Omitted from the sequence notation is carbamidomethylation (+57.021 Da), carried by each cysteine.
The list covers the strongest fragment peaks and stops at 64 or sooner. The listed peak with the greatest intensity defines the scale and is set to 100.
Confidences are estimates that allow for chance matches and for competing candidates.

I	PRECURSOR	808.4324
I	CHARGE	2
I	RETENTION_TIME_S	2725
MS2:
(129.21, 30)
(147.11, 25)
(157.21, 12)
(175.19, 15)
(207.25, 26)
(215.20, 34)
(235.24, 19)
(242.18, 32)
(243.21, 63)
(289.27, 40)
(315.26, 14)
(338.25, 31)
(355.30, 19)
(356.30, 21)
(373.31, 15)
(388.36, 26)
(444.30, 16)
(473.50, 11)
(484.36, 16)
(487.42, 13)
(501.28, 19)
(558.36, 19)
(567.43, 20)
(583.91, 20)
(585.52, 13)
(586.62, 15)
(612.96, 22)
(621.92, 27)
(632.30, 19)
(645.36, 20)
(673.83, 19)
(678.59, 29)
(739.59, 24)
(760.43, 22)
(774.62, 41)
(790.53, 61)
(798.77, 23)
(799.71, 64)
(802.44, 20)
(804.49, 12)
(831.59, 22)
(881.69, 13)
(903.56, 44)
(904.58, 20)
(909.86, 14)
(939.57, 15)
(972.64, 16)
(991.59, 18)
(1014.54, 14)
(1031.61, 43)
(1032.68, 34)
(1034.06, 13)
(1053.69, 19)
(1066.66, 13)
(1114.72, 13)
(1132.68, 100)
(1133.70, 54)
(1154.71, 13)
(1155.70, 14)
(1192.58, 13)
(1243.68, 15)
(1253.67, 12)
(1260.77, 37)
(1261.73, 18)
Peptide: ELLQTQEESAVVAAK
Estimated confidence: 0.99
Theoretical neutral mass: 1614.8465 Da
Mass error: +2.3 ppm
Measured neutral mass: 1614.850 Da
Peaks accounted for: y1-H2O = 129.21, y1 = 147.11, a2 = 215.20, b2 = 243.21, y3 = 289.27, b3-H2O = 338.25, b3 = 356.30, y4 = 388.36, b4 = 484.36, y5 = 487.42, y6 = 558.36, b5-H2O = 567.43, b5 = 585.52, y7 = 645.36, y8 = 774.62, parent-H2O 2+ = 799.71, y9 = 903.56, y9 13C = 904.58, y10-NH3 = 1014.54, y10 = 1031.61, y10 13C = 1032.68, y11 = 1132.68, y11 13C = 1133.70, y12-NH3 = 1243.68, y12 = 1260.77, y12 13C = 1261.73

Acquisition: The sample was prepared from Arabidopsis thaliana. Sample conditions: material: seedlings; time: 10 days old. The digesting enzyme was trypsin. Instrument = Orbitrap Fusion. Fragment m/z values are accurate only to about 0.5.